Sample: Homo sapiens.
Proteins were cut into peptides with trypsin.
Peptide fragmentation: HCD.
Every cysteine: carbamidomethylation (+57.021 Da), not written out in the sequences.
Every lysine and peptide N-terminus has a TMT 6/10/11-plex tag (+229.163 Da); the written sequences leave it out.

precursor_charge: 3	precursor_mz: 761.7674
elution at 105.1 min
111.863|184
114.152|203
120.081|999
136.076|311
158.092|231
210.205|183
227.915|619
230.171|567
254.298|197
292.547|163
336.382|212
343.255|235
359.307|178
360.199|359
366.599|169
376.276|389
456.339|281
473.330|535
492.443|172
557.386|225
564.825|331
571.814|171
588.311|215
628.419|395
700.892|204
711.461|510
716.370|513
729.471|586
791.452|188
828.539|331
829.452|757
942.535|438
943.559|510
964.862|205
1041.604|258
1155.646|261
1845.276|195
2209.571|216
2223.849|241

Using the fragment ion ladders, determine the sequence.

Precursor neutral mass is 2282.280 Da (m/z 761.7674, charge state 3+).

The y series goes from the C-terminus, and its starting value is water plus a proton (19.018):
y ion 360.199: +341.181 = a gap of unknown composition
y ion 588.311: +228.112 = a gap that could be D + L/I, or E + V, or M + P
y ion 716.370: +128.059 = Q
y ion 829.452: +113.082 = L/I
y ion 942.535: +113.083 = L/I
y ion 1041.604: +99.069 = V
y ion 1155.646: +114.042 = N
Spacing between the final y ion and MH+: 1127.64 = a gap of unknown composition

Start at 1.007 (a proton) and follow the b series from the N-terminus:
b1 343.255: +342.248 = L/I with the terminal +229.16
b2 456.339: +113.084 = L/I
b3 557.386: +101.047 = T
b4 628.419: +71.033 = A
b5 729.471: +101.052 = T
b6 828.539: +99.068 = V
b7 943.559: +115.020 = D

b 943.559 plus y 1155.646 differs from the neutral mass plus two protons by 185.09 = a gap that could be A + N, or G + Q

Putting the steps together: LLTATVD(185.09 Da)NVLLQ(228.112 Da)(341.181 Da). This is not a full sequence. L stands for leucine or isoleucine, which have the same mass.

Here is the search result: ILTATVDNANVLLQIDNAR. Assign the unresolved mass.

NA weighs 185.080, for the gap of 185.09.
ID weighs 228.111, for the gap of 228.112.
NAR weighs 341.181, for the gap of 341.181.
Peptide mass: 2282.280 Da (calculated).

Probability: 99%
Identified fragments:
158.09 y1-NH3
230.17 tag ion
343.26 b1
360.20 y3
456.34 b2
557.39 b3
588.31 y5
628.42 b4
711.46 b5-H2O
716.37 y6
729.47 b5
828.54 b6
829.45 y7
942.54 y8
943.56 b7
1041.60 y9
1155.65 y10